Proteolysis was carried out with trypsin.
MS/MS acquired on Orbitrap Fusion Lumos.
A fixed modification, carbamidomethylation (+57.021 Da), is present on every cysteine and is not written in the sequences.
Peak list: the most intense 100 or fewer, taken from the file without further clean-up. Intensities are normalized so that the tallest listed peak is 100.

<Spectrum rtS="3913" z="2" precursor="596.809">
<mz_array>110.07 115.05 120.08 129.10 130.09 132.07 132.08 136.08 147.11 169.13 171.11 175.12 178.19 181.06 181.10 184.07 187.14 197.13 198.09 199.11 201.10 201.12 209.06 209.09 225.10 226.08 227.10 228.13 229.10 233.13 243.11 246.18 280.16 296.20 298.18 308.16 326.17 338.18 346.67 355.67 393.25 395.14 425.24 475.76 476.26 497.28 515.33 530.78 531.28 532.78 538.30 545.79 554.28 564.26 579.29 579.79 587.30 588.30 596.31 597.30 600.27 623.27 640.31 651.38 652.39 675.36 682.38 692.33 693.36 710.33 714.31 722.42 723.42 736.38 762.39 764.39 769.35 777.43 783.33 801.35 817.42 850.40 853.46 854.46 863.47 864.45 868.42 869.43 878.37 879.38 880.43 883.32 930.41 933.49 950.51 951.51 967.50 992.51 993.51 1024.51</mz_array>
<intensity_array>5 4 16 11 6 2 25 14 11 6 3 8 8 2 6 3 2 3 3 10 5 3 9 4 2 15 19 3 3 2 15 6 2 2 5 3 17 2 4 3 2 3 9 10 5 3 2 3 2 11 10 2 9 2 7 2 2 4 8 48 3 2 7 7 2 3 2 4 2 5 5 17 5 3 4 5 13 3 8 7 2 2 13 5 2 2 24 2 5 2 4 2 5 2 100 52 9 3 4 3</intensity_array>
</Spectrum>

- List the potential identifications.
  1. NQPMALSLYR, probability 0.99

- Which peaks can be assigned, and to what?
  950.51: y8+
951.51: y8+ 13C
722.42: y6+
243.11: b2+
226.08: b2-NH3+
136.08: imm Y
853.46: y7+
475.76: y8++
538.30: y4+
175.12: y1+
651.38: y5+
723.42: y6+ 13C
854.46: y7+ 13C
476.26: y8++ 13C
588.30: precursor-NH3++
530.78: y9-H2O++
338.18: y2+
531.28: y9-H2O++ 13C
225.10: b2-H2O+

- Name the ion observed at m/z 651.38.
  m/z 651.38 corresponds to y5+, i.e. the last 5 residues (LSLYR), charge 1+.

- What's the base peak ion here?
  m/z 950.51: y8+, the last 8 residues (PMALSLYR), charge 1+.